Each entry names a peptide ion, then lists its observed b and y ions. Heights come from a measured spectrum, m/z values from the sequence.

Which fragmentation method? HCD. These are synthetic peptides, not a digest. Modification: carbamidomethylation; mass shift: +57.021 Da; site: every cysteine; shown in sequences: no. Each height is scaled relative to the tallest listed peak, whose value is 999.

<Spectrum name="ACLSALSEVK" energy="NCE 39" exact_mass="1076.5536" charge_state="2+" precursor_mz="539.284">
<mz>232.075 733.409 246.181 846.493 462.256 147.113 646.377 575.340 375.224 345.159</mz>
<rel_int>999 639 482 462 414 283 228 204 143 33</rel_int>
<ion>"b2" "y7" "y2" "y8" "y4" "y1" "y6" "y5" "y3" "b3"</ion>
</Spectrum>

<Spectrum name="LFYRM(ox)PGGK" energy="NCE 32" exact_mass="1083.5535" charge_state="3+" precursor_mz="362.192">
<mz>147.113 204.134 358.208 412.708 412.710 261.156 261.160 486.242 580.324 661.345 331.176 824.408 824.412 505.244 179.608</mz>
<rel_int>999 583 465 403 403 393 393 297 234 110 105 82 82 54 34</rel_int>
<ion>"y1" "y2" "y4" "y7++" "b6++" "y3" "b2" "y8++" "b4" "y6" "y6++" "y7" "b6" "y5" "y4++"</ion>
</Spectrum>

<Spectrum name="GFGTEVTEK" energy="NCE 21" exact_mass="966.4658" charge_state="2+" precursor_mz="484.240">
<mz>763.383 205.097 605.314 706.362 455.729 262.119 377.203 476.271 363.166 382.195 147.113 276.155 591.277 492.209 821.368 353.685 692.325 303.161</mz>
<rel_int>999 274 96 96 64 59 52 50 33 25 20 15 10 9 5 5 4 1</rel_int>
<ion>"y7" "b2" "y5" "y6" "y8++" "b3" "y3" "y4" "b4" "y7++" "y1" "y2" "b6" "b5" "b8" "y6++" "b7" "y5++"</ion>
</Spectrum>

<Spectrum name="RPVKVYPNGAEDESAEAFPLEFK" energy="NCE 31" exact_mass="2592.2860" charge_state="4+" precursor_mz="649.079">
<mz>633.361 663.844 780.429 728.365 851.466 807.400 771.881 606.330 907.439 980.509 294.181 871.921 317.184 147.113 536.308 541.809 390.718 423.224 1051.546 816.401 514.923 254.161</mz>
<rel_int>999 595 541 539 488 449 314 276 257 243 239 237 193 179 134 122 120 84 82 66 60 46</rel_int>
<ion>"y5" "b12++" "y6" "b13++" "y7" "b15++" "b14++" "b11++" "b17++" "y8" "y2" "b16++" "y5++" "y1" "y4" "b10++" "y6++" "y3" "y9" "b22+++" "b14+++" "b2"</ion>
</Spectrum>

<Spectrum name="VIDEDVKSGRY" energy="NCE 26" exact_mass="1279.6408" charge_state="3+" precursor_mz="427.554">
<mz>534.751 591.293 482.236 477.238 610.331 355.203 213.160 412.717 182.081 709.399 824.426 395.204 305.669 572.256 953.469 328.187 1068.496</mz>
<rel_int>999 598 132 108 107 93 62 48 46 35 33 25 20 20 9 9 8</rel_int>
<ion>"y9++" "y10++" "y4" "y8++" "y5" "y6++" "b2" "y7++" "y1" "y6" "y7" "y3" "y5++" "b5" "y8" "b3" "y9"</ion>
</Spectrum>

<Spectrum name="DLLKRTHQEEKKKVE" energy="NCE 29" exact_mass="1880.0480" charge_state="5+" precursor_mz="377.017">
<mz>513.958 551.653 148.060 316.211 445.253 432.756 503.319 375.224 509.282 380.732 471.260 229.118 247.129 561.307 496.785 545.649 339.857 374.540 288.840 631.414 628.336 625.828 760.456 252.163 331.526 753.923 254.157 211.143</mz>
<rel_int>999 607 532 492 393 356 304 248 239 185 164 152 134 90 70 70 52 50 49 36 36 34 34 27 24 23 16 15</rel_int>
<ion>"y12+++" "y13+++" "y1" "y5++" "y7++" "b7++" "y4" "y3" "y8++" "y6++" "y11+++" "b2" "y2" "b9++" "b8++" "b13+++" "y8+++" "b9+++" "b7+++" "y5" "y10++" "b10++" "y6" "y4++" "b8+++" "b12++" "y6+++" "y5+++"</ion>
</Spectrum>

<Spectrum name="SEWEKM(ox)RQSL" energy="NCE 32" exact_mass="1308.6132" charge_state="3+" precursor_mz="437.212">
<mz>547.277 217.082 778.424 650.329 132.102 389.716 907.467 503.294 454.237 219.134 611.798 546.251</mz>
<rel_int>999 850 706 640 569 564 487 416 415 370 109 86</rel_int>
<ion>"y8++" "b2" "y6" "y5" "y1" "y6++" "y7" "y4" "y7++" "y2" "y9++" "b8++"</ion>
</Spectrum>

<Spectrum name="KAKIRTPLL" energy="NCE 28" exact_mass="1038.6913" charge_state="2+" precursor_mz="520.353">
<mz>911.604 454.806 840.567 712.472 420.787 599.388 456.305 200.139 441.318 698.467 342.239 328.234 398.264 132.102 443.286 908.604 597.419</mz>
<rel_int>999 694 670 464 307 197 194 165 126 73 72 67 62 47 47 40 38</rel_int>
<ion>"y8" "b8++" "y7" "y6" "y7++" "y5" "y8++" "b2" "b4" "b6" "y3" "b3" "b7++" "y1" "y4" "b8" "b5"</ion>
</Spectrum>

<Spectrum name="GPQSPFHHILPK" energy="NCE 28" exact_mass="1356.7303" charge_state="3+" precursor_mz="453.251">
<mz>538.306 244.166 494.790 155.081 602.335 357.250 147.113 607.393 557.793 304.200 283.140 446.264 501.251 744.452 372.729 444.709 370.172 988.573 470.334 751.352 891.520 650.862 376.180</mz>
<rel_int>999 928 588 355 331 168 159 157 145 141 102 89 88 88 79 78 77 77 72 29 23 19 14</rel_int>
<ion>"y9++" "y2" "y8++" "b2" "y10++" "y3" "y1" "y5" "b10++" "y5++" "b3" "y7++" "b9++" "y6" "y6++" "b8++" "b4" "y8" "y4" "b7" "y7" "y11++" "b7++"</ion>
</Spectrum>

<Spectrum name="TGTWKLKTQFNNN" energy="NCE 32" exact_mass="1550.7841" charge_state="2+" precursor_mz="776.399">
<mz>687.382 247.104 978.500 159.076 260.124 1106.595 865.416 1044.584 361.147 1191.652 653.351 446.203 710.373 574.298 815.477 133.061 508.215 1305.695 916.525 596.330 646.841 1292.675 737.321 725.875 697.365</mz>
<rel_int>999 836 792 593 587 574 550 409 395 392 381 378 374 368 337 335 280 259 244 195 150 133 105 100 95</rel_int>
<ion>"b6" "y2" "y8" "b2" "b3" "y9" "y7" "b9" "y3" "b10" "b11++" "b4" "b12++" "b5" "b7" "y1" "y4" "b11" "b8" "b10++" "y10++" "y10" "y6" "y12++" "y11++"</ion>
</Spectrum>

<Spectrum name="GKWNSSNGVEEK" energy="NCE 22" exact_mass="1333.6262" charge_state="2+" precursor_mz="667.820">
<mz>1149.517 186.124 963.438 276.155 849.395 1059.485 372.203 930.443 147.113 575.262 405.198 762.363 1188.528</mz>
<rel_int>999 669 445 445 342 325 255 144 144 141 135 117 93</rel_int>
<ion>"y10" "b2" "y9" "y2" "y8" "b10" "b3" "b9" "y1" "y10++" "y3" "y7" "b11"</ion>
</Spectrum>

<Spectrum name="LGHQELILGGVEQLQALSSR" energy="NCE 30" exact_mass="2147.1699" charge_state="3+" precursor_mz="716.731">
<mz>661.363 533.304 774.447 791.441 349.183 1031.548 1018.568 902.505 678.357 904.525 462.267 1246.679 171.113 175.119 262.151 961.547 1117.636 623.843 1244.659 509.788 308.172 565.273 622.833</mz>
<rel_int>999 606 594 552 512 463 441 402 388 365 283 192 184 172 153 135 132 127 104 94 90 87 77</rel_int>
<ion>"y6" "y5" "y7" "b7" "y3" "y9" "b10" "y8" "b6" "b8" "y4" "b12" "b2" "y1" "y2" "b9" "b11" "b12++" "y12" "b10++" "b3" "b5" "y12++"</ion>
</Spectrum>

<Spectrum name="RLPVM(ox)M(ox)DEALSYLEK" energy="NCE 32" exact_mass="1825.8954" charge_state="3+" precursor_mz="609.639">
<mz>466.314 613.349 639.335 823.456 270.192 752.419 307.178 389.239 552.303 952.499 276.155 1067.526 1075.491 147.113 875.411 438.209 538.249 380.696 502.731 1004.454 760.384 1214.561 184.126 367.245 779.362 681.302 376.713 233.660 638.307 594.791 607.784 1438.671 1275.607 320.171</mz>
<rel_int>999 576 567 530 451 439 377 200 185 175 172 148 136 121 118 113 91 90 75 73 72 59 45 30 25 23 21 16 14 14 9 6 5 4</rel_int>
<ion>"b4" "b5" "y5" "y7" "b2" "y6" "b5++" "y3" "y4" "y8" "y2" "y9" "b9" "y1" "b7" "b7++" "b9++" "b6++" "b8++" "b8" "b6" "y10" "b3++" "b3" "y13++" "y11++" "y6++" "b4++" "b11++" "b10++" "y10++" "b12" "b11" "y5++"</ion>
</Spectrum>